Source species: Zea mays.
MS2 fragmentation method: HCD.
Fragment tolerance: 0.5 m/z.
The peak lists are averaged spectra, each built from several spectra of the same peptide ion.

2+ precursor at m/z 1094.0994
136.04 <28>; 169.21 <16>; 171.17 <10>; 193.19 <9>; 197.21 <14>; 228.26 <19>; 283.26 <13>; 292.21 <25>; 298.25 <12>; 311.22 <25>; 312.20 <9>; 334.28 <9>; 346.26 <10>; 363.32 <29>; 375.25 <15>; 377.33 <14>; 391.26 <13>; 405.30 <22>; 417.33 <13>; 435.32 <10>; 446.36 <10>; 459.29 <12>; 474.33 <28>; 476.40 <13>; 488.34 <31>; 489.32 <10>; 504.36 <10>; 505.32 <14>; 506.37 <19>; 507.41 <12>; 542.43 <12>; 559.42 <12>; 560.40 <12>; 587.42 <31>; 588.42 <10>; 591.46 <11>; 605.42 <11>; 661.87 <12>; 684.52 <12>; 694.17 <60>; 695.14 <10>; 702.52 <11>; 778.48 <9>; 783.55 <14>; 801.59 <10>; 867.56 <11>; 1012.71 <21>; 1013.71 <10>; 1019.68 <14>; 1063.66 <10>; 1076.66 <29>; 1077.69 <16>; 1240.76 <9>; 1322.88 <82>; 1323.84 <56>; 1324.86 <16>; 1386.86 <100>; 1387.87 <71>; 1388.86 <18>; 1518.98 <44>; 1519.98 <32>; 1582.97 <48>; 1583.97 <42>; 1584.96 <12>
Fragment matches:
591.46 → y5
1019.68 → y9
1076.66 → y10
1386.86 → y14
694.17 → y14 2+
1582.97 → y16
171.17 → b2
228.26 → b3
391.26 → b4
504.36 → b5
605.42 → b6
702.52 → b7
801.59 → b8
1012.71 → b11
587.42 → b6-H2O
684.52 → b7-H2O
783.55 → b8-H2O
363.32 → a4
476.40 → a5
136.04 → imm Y
588.42 → b6-H2O isotope
1013.71 → b11 isotope
1077.69 → y10 isotope
1387.87 → y14 isotope
1583.97 → y16 isotope
Best candidate: VAGYLTPVPGGVGPMTVAM(ox)LLK
Match confidence: 0.90
Alternatives: VAGYLTPVPGGVGPM(ox)TVAMLLK [0.10]
Localization is not certain.
Theoretical neutral mass: 2186.1843 Da